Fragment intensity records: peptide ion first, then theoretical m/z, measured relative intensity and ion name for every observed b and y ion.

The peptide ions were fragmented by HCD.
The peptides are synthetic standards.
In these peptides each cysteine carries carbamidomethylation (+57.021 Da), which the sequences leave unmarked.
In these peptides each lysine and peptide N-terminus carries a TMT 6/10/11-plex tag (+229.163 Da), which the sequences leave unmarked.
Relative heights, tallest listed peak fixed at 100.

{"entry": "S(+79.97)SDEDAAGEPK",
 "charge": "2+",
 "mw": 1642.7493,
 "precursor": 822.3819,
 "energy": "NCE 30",
 "mz": [376.276, 397.169, 473.328, 599.228, 602.371, 659.393, 728.270, 730.430, 801.467, 843.297, 914.334, 916.494, 985.371, 1045.536, 1171.435, 1247.595],
 "h": [5, 11, 100, 17, 6, 20, 10, 13, 41, 33, 9, 7, 10, 19, 24, 10],
 "ann": ["y1", "b1", "y2", "b3", "y3", "y4", "b4", "y5", "y6", "b5", "b6", "y7", "b7", "y8", "b9", "y10"]}

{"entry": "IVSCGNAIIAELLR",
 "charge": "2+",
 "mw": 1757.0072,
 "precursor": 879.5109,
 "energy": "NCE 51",
 "mz": [175.119, 288.203, 343.254, 401.287, 442.323, 529.355, 530.330, 601.367, 689.385, 714.451, 746.407, 827.535, 860.450, 898.572, 931.487, 1012.615, 1044.571, 1069.636, 1316.699],
 "h": [90, 13, 100, 20, 48, 27, 5, 6, 17, 4, 30, 2, 57, 2, 32, 1, 5, 2, 1],
 "ann": ["y1", "y2", "b1", "y3", "b2", "b3", "y4", "y5", "b4", "y6", "b5", "y7", "b6", "y8", "b7", "y9", "b8", "y10", "y12"]}

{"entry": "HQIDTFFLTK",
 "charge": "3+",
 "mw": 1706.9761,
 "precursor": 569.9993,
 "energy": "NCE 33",
 "mz": [248.147, 295.707, 304.690, 362.203, 367.229, 369.242, 376.276, 412.727, 477.323, 486.261, 495.288, 559.795, 590.407, 608.372, 723.399, 737.476, 824.446, 884.544, 971.515, 985.592, 1100.619, 1118.583],
 "h": [7, 1, 6, 34, 8, 1, 40, 45, 100, 18, 13, 6, 60, 9, 14, 38, 20, 4, 24, 3, 2, 10],
 "ann": ["b2^2", "y3^2", "b3^2", "b4^2", "b1", "y4^2", "y1", "b5^2", "y2", "b6^2", "b2", "b7^2", "y3", "b3", "b4", "y4", "b5", "y5", "b6", "y6", "y7", "b7"]}

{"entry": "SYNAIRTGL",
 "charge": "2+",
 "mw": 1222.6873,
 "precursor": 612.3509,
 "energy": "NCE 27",
 "mz": [132.102, 189.123, 290.171, 317.202, 446.272, 467.769, 480.266, 518.293, 546.804, 559.356, 594.308, 630.393, 665.346, 744.436, 778.430, 907.500],
 "h": [6, 15, 23, 35, 11, 100, 14, 24, 24, 5, 21, 11, 50, 12, 30, 14],
 "ann": ["y1", "y2", "y3", "b1", "y4", "b6^2", "b2", "b7^2", "b8^2", "y5", "b3", "y6", "b4", "y7", "b5", "y8"]}

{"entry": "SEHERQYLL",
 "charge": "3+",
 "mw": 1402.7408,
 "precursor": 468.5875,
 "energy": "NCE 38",
 "mz": [132.102, 245.186, 292.156, 317.202, 356.677, 434.727, 446.245, 498.757, 536.308, 580.288, 583.304, 636.830, 692.409, 712.346, 821.452, 868.447, 1087.553],
 "h": [24, 4, 13, 6, 5, 82, 35, 100, 2, 70, 9, 6, 3, 6, 4, 2, 3],
 "ann": ["y1", "y2", "b3^2", "b1", "b4^2", "b5^2", "b2", "b6^2", "y4", "b7^2", "b3", "b8^2", "y5", "b4", "y6", "b5", "y8"]}

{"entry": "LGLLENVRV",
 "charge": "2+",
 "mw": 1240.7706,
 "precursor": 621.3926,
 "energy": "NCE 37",
 "mz": [274.187, 343.254, 373.256, 400.276, 487.299, 513.360, 562.853, 616.341, 626.444, 729.425, 755.486, 869.529, 899.531, 968.598],
 "h": [26, 100, 18, 48, 56, 94, 14, 15, 81, 13, 73, 55, 45, 19],
 "ann": ["y2", "b1", "y3", "b2", "y4", "b3", "b8^2", "y5", "b4", "y6", "b5", "b6", "y8", "b7"]}

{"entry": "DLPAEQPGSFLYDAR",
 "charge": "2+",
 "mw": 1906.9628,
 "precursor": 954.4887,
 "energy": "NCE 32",
 "mz": [175.119, 246.156, 345.197, 361.183, 458.281, 524.246, 555.334, 626.371, 637.330, 725.852, 755.414, 782.394, 784.399, 871.431, 883.472, 928.452, 1025.505, 1037.547, 1124.578, 1153.564, 1271.647, 1282.606, 1353.643, 1384.731, 1450.696, 1547.794, 1563.780, 1662.821, 1733.858],
 "h": [11, 100, 70, 5, 69, 3, 6, 11, 3, 4, 28, 3, 3, 2, 44, 4, 38, 2, 4, 15, 4, 6, 5, 3, 52, 2, 15, 17, 3],
 "ann": ["y1", "y2", "b1", "y3", "b2", "y4", "b3", "b4", "y5", "y13^2", "b5", "y14^2", "y6", "y7", "b6", "y8", "y9", "b8", "b9", "y10", "b10", "y11", "y12", "b11", "y13", "b12", "y14", "b13", "b14"]}

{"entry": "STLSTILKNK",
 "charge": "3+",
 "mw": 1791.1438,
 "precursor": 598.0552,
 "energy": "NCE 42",
 "mz": [317.202, 376.276, 418.250, 424.292, 480.834, 490.319, 531.334, 537.376, 587.900, 618.366, 631.416, 651.924, 687.958, 708.945, 719.414, 738.482, 832.498, 847.577, 945.582, 960.661, 1073.745, 1174.792],
 "h": [74, 80, 79, 26, 38, 100, 53, 14, 27, 53, 34, 28, 23, 20, 78, 22, 56, 31, 36, 33, 11, 7],
 "ann": ["b1", "y1", "b2", "y3^2", "y4^2", "y2", "b3", "y5^2", "y6^2", "b4", "y7^2", "b8^2", "y8^2", "b9^2", "b5", "y9^2", "b6", "y3", "b7", "y4", "y5", "y6"]}